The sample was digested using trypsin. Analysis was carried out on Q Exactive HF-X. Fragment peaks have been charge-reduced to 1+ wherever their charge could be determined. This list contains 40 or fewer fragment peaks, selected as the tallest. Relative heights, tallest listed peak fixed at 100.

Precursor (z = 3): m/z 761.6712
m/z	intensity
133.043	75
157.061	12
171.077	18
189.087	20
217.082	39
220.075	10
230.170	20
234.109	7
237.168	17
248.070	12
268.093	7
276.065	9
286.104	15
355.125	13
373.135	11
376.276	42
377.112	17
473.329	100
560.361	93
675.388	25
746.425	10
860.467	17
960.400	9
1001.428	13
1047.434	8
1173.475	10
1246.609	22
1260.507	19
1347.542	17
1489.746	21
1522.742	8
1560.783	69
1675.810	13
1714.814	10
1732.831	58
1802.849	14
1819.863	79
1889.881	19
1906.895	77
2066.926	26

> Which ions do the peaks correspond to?
y1 at 376.276, y2 at 473.329, y2(2+) at 237.168, y3 at 560.361, y4 at 675.388, y5 at 746.425, y6 at 860.467, y10 at 1246.609, y12 at 1489.746, y13 at 1560.783, y14 at 1675.810, y15 at 1732.831, y16 at 1819.863, y17 at 1906.895, y18 at 2066.926, b2 at 217.082, b3 at 377.112, y15-H2O at 1714.814, y16-NH3 at 1802.849, y17-NH3 at 1889.881, a2 at 189.087, internal C(+57.02)S-CO at 220.075, internal C(+57.02)S at 248.070, internal DC(+57.02) at 276.065, imm. C(cam) at 133.043, cleaved tag at 230.170

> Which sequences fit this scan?
TDC(+57.02)SSGDASRPSSDNADSPK(+229.16)
Confidence: very high, 99%